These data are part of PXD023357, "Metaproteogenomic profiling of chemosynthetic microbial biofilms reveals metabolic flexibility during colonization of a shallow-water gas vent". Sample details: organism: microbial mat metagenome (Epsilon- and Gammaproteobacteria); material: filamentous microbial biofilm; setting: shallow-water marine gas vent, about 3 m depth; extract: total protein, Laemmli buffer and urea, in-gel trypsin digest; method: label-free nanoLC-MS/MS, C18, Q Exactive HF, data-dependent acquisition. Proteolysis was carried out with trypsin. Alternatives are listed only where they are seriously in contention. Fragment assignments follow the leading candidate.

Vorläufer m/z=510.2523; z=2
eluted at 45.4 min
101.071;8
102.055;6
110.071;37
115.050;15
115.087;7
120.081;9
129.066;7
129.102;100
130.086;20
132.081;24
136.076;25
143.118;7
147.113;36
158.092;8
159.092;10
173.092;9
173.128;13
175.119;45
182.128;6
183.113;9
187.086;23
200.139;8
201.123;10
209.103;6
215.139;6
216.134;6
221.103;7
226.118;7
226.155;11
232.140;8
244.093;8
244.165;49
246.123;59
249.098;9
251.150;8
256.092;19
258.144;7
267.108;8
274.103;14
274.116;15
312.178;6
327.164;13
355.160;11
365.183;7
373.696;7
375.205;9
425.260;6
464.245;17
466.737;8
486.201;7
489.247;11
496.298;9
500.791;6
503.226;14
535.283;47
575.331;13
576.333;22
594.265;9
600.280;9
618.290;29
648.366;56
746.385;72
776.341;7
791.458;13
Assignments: 147.113 = y_1 +K | 244.165 = y_2 +P | 375.205 = y_3 +M | 489.247 = y_4 +N | 618.290 = y_5 +E | 746.385 = y_6 +K | 373.696 = y_6 2+ | 466.737 = y_7 2+ +W | 274.116 = b_2 +SW | 776.341 = b_6 | 129.102 = y_1-H2O | 130.086 = y_1-NH3 | 226.155 = y_2-H2O | 600.280 = y_5-H2O | 365.183 = y_6-NH3 2+ | 246.123 = a_2 | 503.226 = int(KENM) | 102.055 = E immonium | 159.092 = W immonium
Peptide: SWKENMPK [near certain, 99%]
Mods: none
Precursor mass error: -0.5 ppm
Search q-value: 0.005
Measured neutral mass: 1018.490 Da